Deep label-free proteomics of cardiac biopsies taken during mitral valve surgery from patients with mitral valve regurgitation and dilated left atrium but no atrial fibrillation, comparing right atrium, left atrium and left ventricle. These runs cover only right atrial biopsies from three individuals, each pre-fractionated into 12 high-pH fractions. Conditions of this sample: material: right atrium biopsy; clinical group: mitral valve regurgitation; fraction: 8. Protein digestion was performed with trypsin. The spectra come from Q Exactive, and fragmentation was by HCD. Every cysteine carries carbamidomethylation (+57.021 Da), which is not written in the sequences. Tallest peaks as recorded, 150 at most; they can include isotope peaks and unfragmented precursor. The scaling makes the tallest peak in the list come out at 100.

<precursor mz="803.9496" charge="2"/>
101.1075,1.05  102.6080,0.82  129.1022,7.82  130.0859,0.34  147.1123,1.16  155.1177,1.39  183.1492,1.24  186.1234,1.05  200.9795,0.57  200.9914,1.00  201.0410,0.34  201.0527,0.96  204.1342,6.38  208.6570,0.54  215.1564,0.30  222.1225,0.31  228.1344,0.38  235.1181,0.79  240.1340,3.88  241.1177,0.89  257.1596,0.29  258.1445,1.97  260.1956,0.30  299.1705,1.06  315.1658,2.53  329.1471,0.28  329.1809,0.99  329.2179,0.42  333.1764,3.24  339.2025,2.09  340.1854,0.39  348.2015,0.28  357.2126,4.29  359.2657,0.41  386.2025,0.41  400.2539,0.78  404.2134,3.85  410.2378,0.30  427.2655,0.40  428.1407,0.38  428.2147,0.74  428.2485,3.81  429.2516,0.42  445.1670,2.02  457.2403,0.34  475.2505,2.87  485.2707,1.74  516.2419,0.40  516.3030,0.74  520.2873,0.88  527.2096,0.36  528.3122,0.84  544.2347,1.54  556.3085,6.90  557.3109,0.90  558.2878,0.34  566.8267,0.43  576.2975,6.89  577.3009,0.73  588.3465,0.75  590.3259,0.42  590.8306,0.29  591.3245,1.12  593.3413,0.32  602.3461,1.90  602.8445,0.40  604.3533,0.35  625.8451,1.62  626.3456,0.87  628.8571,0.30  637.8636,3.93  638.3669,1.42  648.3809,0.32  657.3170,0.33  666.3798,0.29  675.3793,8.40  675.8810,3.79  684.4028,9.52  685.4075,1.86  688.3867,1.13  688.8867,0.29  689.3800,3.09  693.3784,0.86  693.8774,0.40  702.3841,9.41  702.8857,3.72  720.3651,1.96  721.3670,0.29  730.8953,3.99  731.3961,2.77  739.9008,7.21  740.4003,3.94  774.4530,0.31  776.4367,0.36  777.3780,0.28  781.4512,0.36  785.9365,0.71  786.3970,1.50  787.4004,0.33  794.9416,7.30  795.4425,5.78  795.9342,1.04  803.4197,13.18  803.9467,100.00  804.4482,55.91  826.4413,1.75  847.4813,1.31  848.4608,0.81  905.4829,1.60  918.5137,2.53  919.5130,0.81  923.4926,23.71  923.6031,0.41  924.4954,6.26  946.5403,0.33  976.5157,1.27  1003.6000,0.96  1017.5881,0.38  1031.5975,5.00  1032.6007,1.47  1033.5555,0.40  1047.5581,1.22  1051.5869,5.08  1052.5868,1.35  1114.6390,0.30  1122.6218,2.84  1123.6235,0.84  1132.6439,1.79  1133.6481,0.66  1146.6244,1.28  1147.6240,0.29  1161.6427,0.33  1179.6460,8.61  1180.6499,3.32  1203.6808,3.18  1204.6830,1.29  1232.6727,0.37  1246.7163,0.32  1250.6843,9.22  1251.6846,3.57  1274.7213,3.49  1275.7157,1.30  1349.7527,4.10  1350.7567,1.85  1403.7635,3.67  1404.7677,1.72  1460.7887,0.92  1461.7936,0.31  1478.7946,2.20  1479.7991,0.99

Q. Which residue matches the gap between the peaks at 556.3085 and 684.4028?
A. A gap of 128.0943 fits lysine (K), residue mass 128.0950.

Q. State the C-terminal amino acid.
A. Residue: lysine (K).

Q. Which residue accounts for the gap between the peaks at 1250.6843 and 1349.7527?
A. Observed 99.0684, residue mass 99.0684, matched to valine (V).

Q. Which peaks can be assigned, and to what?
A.
y1	147.1123
y2	204.1342
y3	333.1764
y4	404.2134
y5	475.2505
y6	576.2975
y7	689.3800
y8	826.4413
y9	923.4926
y10	1051.5869
y11	1122.6218
y12	1179.6460
y12++	590.3259
y13	1250.6843
y13++	625.8451
y14	1349.7527
y14++	675.3793
y15	1478.7946
y15++	739.9008
b2	258.1445
b3	357.2126
b4	428.2485
b5	485.2707
b6	556.3085
b7	684.4028
b8	781.4512
b9	918.5137
b10	1031.5975
b10++	516.3030
b11	1132.6439
b11++	566.8267
b12	1203.6808
b12++	602.3461
b13	1274.7213
b13++	637.8636
b14	1403.7635
b14++	702.3841
b15	1460.7887
b15++	730.8953
y1-H2O	129.1022
y1-NH3	130.0859
y2-H2O	186.1234
y3-H2O	315.1658
y4-H2O	386.2025
y5-H2O	457.2403
y6-H2O	558.2878
y9-H2O	905.4829
y12-H2O	1161.6427
y13-H2O	1232.6727
b2-H2O	240.1340
b2-NH3	241.1177
b3-H2O	339.2025
b3-NH3	340.1854
b4-H2O	410.2378
b11-H2O	1114.6390
b12-H2O++	593.3413
b13-H2O++	628.8571
b14-H2O++	693.3784
a1	101.1075
a3	329.2179
a4	400.2539
a6	528.3122
a10	1003.6000
a13	1246.7163
prec-H2O++	794.9416
prec++	803.9467
int. VAG	228.1344
int. PH	235.1181
int. GAK	257.1596
int. VAGA	299.1705
int. AAEG	329.1471
int. PHI	348.2015
int. PHITA	520.2873
int. PHITAA	591.3245
b4 M+1	429.2516
b6 M+1	557.3109
y6 M+1	577.3009
y12++ M+1	590.8306
b12++ M+1	602.8445
y13++ M+1	626.3456
b13++ M+1	638.3669
y14++ M+1	675.8810
b7 M+1	685.4075
b14-H2O++ M+1	693.8774
b14++ M+1	702.8857
b15++ M+1	731.3961
y15++ M+1	740.4003
prec-H2O++ M+1	795.4425
prec++ M+1	804.4482
b9 M+1	919.5130
y9 M+1	924.4954
b10 M+1	1032.6007
y10 M+1	1052.5868
y11 M+1	1123.6235
b11 M+1	1133.6481
y12 M+1	1180.6499
b12 M+1	1204.6830
y13 M+1	1251.6846
b13 M+1	1275.7157
y14 M+1	1350.7567
b14 M+1	1404.7677
b15 M+1	1461.7936
y15 M+1	1479.7991

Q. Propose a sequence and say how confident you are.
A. KEVAGAKPHITAAEGK (near certain)

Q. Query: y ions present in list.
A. y1, y2, y3, y4, y5, y6, y7, y8, y9, y10, y11, y12, y13, y14 and y15.

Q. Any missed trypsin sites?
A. 1, after K1.

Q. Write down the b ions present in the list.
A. b2, b3, b4, b5, b6, b7, b8, b9, b10, b11, b12, b13, b14 and b15.

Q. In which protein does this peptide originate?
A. MICOS complex subunit MIC60 (IMMT, Q16891), residues 315 to 330.